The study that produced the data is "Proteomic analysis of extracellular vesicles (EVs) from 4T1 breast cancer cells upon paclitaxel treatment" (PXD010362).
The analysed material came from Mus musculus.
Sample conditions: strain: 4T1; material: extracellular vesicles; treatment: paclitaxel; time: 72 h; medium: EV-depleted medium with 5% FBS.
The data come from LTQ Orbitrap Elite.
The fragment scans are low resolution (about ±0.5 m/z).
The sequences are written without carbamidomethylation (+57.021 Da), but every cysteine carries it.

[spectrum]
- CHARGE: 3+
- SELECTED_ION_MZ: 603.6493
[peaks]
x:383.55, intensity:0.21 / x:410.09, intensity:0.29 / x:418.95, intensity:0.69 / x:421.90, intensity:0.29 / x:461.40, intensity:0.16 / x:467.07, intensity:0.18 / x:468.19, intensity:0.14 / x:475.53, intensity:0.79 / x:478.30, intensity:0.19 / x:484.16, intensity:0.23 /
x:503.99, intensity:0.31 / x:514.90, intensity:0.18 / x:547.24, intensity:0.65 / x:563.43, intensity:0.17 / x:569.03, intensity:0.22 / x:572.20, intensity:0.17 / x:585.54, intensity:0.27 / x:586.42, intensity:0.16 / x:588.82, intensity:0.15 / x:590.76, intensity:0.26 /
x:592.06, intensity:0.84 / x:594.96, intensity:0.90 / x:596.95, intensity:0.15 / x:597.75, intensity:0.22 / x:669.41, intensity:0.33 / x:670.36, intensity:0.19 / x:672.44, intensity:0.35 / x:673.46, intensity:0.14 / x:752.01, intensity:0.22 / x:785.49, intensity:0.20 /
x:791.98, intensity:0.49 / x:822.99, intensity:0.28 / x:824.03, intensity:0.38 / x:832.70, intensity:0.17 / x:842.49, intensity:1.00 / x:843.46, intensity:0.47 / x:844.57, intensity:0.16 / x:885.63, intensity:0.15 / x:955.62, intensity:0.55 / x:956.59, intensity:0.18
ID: none found